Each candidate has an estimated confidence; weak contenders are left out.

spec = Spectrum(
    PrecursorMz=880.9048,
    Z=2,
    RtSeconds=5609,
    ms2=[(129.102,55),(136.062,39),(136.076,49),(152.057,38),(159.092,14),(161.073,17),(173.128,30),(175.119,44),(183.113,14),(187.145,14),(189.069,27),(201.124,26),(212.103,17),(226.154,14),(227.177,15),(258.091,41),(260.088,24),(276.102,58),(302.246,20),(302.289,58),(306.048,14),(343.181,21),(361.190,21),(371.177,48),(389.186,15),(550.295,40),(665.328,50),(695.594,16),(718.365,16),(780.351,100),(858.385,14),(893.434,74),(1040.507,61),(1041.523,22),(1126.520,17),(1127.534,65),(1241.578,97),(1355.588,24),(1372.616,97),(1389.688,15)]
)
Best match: GMSIMNSFIN[+0.9840]DVFER
Match confidence: secure, 99%
Modified residues: deamidation on N10
Molecular formula: C76H117N19O25S2
Error: +2.3 ppm
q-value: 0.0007
From protein: Histone H2B (Esi_0037_0094, D7FWI8)
Position in protein: 50-64
Organism: Ectocarpus siliculosus
Observed mass: 1759.795 Da
Fragment annotation:
161.073: a(2)
173.128: int. SI-CO
175.119: y(1)
183.113: int. SI-H2O
189.069: b(2)
201.124: int. SI
258.091: b(3)-H2O
276.102: b(3)
361.190: a(4)
371.177: b(4)-H2O
389.186: b(4)
550.295: y(4)
665.328: y(5)
780.351: y(6)
893.434: y(7)
1040.507: y(8)
1127.534: y(9)
1241.578: y(10)
1355.588: y(11)-NH3
1372.616: y(11)

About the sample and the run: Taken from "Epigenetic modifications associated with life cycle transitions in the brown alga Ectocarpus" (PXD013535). Sampled organism(s): Ectocarpus siliculosus. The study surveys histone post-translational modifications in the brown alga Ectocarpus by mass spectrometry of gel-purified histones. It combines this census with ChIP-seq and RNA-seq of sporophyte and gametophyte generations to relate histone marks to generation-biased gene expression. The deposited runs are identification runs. Sample conditions: strain: Ec32; material: histones from isolated nuclei; extract: acid-extracted histones, SDS-PAGE gel band, protease digest. The digesting enzyme was trypsin. Spectra from Q Exactive HF-X, fragmentation method HCD.